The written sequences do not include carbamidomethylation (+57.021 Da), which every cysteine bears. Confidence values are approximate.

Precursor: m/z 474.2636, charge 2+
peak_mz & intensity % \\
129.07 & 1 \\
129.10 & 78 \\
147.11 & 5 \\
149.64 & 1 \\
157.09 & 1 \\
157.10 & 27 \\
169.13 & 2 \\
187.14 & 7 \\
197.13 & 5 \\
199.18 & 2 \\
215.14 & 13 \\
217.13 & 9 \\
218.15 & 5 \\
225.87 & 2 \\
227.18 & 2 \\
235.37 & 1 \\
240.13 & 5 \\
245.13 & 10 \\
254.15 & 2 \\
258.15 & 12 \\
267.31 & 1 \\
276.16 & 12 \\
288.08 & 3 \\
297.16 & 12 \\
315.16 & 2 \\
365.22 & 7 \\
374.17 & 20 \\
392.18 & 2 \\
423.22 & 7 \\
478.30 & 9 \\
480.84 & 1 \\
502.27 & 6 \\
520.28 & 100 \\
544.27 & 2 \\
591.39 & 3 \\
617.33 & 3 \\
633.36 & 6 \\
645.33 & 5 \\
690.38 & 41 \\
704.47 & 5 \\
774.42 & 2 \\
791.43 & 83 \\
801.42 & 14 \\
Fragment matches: a1 129.10, y1 147.11, b1 157.10, int(PF-28) 217.13, b2-18 240.13, int(PF) 245.13, b2 258.15, y2 276.16, b3-18 297.16, b3 315.16, int(PFE) 374.17, y3 423.22, y4-18 502.27, y4 520.28, y5 633.36, y6 690.38, y7 791.43, b7 801.42
Ranked matches:
- [Carbamyl]-ITGLPFEK | 85%
- something else | 15%
Mods: carbamylation on the N-terminus
Molecular formula: C44H70N10O13
Calculated mass: 946.5124 Da
Mass error: +0.3 ppm
Explained intensity: 83%
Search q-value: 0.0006
Source protein: Proliferation-associated protein 2G4 (LOC113500761, A0A7E5W9Y2)
Organism: Trichoplusia ni
Neutral mass: 946.513 Da
Residues the ladder does not order: none

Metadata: Species in the dataset: Spodoptera frugiperda and Trichoplusia ni. Enzyme: trypsin. Where isotope peaks gave a fragment's charge, it was converted to its singly charged m/z.